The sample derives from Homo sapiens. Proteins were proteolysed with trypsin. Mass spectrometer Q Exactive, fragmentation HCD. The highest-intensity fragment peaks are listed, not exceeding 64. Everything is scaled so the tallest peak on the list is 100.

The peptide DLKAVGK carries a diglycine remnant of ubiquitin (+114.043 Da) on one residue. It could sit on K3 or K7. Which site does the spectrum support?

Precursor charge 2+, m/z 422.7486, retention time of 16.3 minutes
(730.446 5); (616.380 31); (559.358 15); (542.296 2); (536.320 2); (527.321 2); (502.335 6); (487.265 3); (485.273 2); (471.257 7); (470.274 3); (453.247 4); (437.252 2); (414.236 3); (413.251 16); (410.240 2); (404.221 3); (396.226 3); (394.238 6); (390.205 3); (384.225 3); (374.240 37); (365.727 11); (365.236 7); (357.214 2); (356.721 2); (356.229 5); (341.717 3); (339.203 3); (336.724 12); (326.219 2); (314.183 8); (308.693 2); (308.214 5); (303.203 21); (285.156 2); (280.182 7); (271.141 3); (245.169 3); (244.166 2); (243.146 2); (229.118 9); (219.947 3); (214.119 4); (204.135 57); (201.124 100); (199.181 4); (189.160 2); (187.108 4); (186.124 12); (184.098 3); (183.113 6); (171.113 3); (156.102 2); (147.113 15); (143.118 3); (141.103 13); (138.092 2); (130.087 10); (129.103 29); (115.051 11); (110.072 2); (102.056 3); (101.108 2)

The location is K3: DLK[GG]AVGK. Putting the modification on K3 matches y2 at 204.135, y3 at 303.203 and y4 at 374.240; putting it on K7 does not.

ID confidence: secure, 99%
Labelled peaks: 101.108 K immonium; 129.103 y1-H2O; 130.087 y1-NH3; 143.118 int. AV-CO; 147.113 y1; 171.113 int. AV; 186.124 y2-H2O; 187.108 y2-NH3; 201.124 a2; 204.135 y2; 229.118 b2; 303.203 y3; 308.693 y5++; 314.183 int. K[GG]A; 356.229 y4-H2O; 356.721 y6-NH3++; 357.214 y4-NH3; 365.236 y6++; 374.240 y4; 413.251 int. K[GG]AV; 414.236 parent-NH3++; 453.247 b3-H2O; 470.274 int. K[GG]AVG; 471.257 b3; 542.296 b4; 616.380 y5